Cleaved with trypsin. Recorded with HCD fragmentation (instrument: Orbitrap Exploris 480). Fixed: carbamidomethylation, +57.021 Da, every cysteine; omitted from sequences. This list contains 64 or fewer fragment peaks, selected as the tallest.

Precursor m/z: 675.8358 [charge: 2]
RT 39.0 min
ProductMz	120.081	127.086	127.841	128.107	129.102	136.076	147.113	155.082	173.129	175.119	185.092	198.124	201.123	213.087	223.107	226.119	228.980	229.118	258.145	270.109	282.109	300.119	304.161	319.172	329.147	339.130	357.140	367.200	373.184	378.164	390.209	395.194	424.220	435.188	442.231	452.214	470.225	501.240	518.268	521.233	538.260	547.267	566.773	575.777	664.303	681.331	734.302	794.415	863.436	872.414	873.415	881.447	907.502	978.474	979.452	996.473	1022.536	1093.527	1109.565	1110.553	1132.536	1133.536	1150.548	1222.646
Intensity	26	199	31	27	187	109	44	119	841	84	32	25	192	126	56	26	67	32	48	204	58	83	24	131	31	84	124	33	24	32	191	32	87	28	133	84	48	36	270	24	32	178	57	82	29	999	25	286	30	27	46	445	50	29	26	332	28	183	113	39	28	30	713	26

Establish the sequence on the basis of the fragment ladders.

Taking the precursor at m/z 675.8358 with its charge of 2+, we get a neutral mass of 1349.657 Da.

y series, C-terminal end first, starting from the mass of water plus a proton (19.018):
y1 175.119: +156.101 = R
y3 319.172: +144.053 = a gap (could be G + S, in either order)
y4 390.209: +71.037 = A
y5 518.268: +128.059 = Q
y6 681.331: +163.063 = Y
y7 794.415: +113.084 = L/I
y8 881.447: +87.032 = S
y9 996.473: +115.026 = D
y10 1093.527: +97.054 = P
y11 1150.548: +57.021 = G
What remains between the final y ion and the whole peptide (MH+)? 200.12 = a gap (could be L/I + S, or T + V, in either order)

b ions: N-terminus first, starting mass one proton (1.007):
b2 201.123: +200.116 = a gap (could be L/I + S, or T + V, in either order)
b3 258.145: +57.022 = G
b5 470.225: +212.080 = a gap (could be D + P, in either order)

Putting the steps together: [200.116 Da]GPDSLYQA[144.053 Da]R. This is not a full sequence. Read L as L or I.

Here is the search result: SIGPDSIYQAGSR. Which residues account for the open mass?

200.116 = SI (calculated 200.116)
144.053 = GS (calculated 144.053)
Peptide mass: 1349.658 Da (calculated).

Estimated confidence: 99%
Peak labels: internal GP-CO 127.09, immonium Y 136.08, internal GP 155.08, a2 173.13, y1 175.12, internal PD-CO 185.09, b2 201.12, internal PD 213.09, b3 258.15, internal GPD 270.11, internal PDS-H2O 282.11, internal PDS 300.12, y3 319.17, internal GPDS 357.14, y4-NH3 373.18, y4 390.21, a5 442.23, b5-H2O 452.21, b5 470.23, y5-NH3 501.24, y5 518.27, y10-H2O++ 538.26, y10++ 547.27, y11-H2O++ 566.77, y11++ 575.78, y6-NH3 664.30, y6 681.33, y7 794.42, y8-H2O 863.44, y8 881.45, y9-NH3 979.45, y9 996.47, y10 1093.53, y11-H2O 1132.54, y11-H2O isotope 1133.54, y11 1150.55